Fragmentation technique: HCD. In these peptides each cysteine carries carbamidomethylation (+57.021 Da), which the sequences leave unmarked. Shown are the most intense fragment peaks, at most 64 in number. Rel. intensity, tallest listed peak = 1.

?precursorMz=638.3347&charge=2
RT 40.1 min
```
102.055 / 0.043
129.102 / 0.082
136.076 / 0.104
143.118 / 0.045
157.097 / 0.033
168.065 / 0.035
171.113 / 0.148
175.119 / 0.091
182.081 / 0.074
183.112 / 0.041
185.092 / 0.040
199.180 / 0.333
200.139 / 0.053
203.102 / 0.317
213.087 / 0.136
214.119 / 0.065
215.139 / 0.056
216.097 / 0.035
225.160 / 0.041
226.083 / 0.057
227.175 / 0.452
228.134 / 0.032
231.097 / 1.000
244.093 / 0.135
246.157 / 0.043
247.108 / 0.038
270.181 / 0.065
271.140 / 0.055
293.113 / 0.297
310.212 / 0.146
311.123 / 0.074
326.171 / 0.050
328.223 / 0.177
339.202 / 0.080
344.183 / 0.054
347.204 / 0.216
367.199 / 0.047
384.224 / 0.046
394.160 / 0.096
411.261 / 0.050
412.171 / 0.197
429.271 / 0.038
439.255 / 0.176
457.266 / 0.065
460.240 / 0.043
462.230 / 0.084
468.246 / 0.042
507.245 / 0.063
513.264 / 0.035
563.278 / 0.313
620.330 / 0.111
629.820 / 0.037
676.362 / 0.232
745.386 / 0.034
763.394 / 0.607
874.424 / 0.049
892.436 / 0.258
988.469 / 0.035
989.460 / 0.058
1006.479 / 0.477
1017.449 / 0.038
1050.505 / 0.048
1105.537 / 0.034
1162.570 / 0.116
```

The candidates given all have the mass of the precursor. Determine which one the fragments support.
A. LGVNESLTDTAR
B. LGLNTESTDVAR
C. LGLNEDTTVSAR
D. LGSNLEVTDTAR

(A)
Matched b and y ions: 15 for A, 5 for B, 5 for C and 8 for D.

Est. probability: 90%
Annotated peaks: 102.055 Imm-E | 143.118 a2 | 171.113 b2 | 175.119 y1 | 246.157 y2 | 270.181 b3 | 271.140 int GVN | 347.204 y3 | 367.199 b4-NH3 | 384.224 b4 | 462.230 y4 | 513.264 b5 | 563.278 y5 | 629.820 p-NH3++ | 676.362 y6 | 745.386 y7-H2O | 763.394 y7 | 874.424 y8-H2O | 892.436 y8 | 988.469 y9-H2O | 989.460 y9-NH3 | 1006.479 y9 | 1105.537 y10 | 1162.570 y11